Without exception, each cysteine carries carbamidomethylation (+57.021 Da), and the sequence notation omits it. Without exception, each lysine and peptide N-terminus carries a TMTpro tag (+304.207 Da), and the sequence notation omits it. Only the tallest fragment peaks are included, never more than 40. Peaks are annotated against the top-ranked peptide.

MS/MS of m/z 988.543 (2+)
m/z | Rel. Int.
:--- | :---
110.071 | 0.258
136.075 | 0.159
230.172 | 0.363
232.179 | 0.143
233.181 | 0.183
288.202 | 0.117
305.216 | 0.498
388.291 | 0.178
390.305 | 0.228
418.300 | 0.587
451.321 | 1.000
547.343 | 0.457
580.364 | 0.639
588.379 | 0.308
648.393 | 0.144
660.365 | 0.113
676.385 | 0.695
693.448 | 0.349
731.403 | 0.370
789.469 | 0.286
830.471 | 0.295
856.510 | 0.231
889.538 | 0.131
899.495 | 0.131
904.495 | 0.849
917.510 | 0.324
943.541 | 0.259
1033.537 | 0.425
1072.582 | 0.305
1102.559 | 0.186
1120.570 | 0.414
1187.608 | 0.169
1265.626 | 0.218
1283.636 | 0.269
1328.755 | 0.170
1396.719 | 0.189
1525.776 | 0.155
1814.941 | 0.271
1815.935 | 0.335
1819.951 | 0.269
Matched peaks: y1 451.321, y2 580.364, y3 693.448, y4 856.510, y5 943.541, y6 1072.582, y7 1187.608, b1 418.300, b2 547.343, b3 676.385, b4 789.469, b5 904.495, b6 1033.537, b7 1120.570, b8 1283.636, b9 1396.719, b10 1525.776, b7-H2O 1102.559, b8-H2O 1265.626, a1 390.305, a3 648.393, imm(Y) 136.075, tag ion 305.216
Best match: LEELDESYIEK
P(correct): 99%
Modified residues: only the fixed ones; Formula: C76[13C]14H144N14[15N]4O30; Calculated mass: 1975.0647 Da; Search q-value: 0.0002; Source protein: Exportin-6 (XPO6, Q96QU8); Residues: 360-370; Taxon: Homo sapiens

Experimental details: Species of origin: Homo sapiens. Recorded for this sample: material: cells. The digesting enzyme was trypsin. The fragments were produced by HCD.